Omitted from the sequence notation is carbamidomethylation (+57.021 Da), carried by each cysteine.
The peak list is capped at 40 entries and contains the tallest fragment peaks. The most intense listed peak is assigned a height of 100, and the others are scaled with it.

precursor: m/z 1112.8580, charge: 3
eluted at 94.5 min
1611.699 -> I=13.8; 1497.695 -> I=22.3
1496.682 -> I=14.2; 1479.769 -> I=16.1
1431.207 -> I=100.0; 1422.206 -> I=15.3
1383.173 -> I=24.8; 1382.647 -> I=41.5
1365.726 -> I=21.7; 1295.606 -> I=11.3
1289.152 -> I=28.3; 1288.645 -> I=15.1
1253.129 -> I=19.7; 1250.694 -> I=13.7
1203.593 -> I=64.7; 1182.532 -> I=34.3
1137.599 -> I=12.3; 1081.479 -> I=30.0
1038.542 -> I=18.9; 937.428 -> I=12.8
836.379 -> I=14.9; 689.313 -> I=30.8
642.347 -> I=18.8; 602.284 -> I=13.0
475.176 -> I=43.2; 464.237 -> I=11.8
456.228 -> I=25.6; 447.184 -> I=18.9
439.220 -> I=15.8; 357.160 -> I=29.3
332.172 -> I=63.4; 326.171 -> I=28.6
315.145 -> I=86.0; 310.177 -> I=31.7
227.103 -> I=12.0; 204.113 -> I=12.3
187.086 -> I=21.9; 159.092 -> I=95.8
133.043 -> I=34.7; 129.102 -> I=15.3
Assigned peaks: 129.102 [y1-H2O+] | 133.043 [Imm-C(cam)] | 159.092 [Imm-W] | 310.177 [y2+] | 315.145 [b3+] | 357.160 [internal-PGMA] | 439.220 [y3+] | 447.184 [a4+] | 456.228 [internal-PGMAV] | 475.176 [b4+] | 602.284 [y4+] | 689.313 [y5+] | 836.379 [y6+] | 937.428 [y7+] | 1081.479 [y9+] | 1182.532 [y10+] | 1203.593 [y21++] | 1253.129 [y22++] | 1288.645 [y23++] | 1289.152 [y23++ 13C] | 1295.606 [y11+] | 1382.647 [y12+] | 1422.206 [y26-H2O++] | 1431.207 [y26++] | 1611.699 [y14+]
Sequences that fit:
1) AGWCPGMAVPTRIDVLNN[+0.9840]SLTGSTFSYEYK isolated at M+1	50%
2) AGWCPGMAVPTRIDVLN[+0.9840]NSLTGSTFSYEYK isolated at M+1	40%
Measured neutral mass: 3335.552 Da (M+1 peak)

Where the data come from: Peptides were generated by digestion with trypsin. The experiment used LTQ Orbitrap Velos as its mass spectrometer.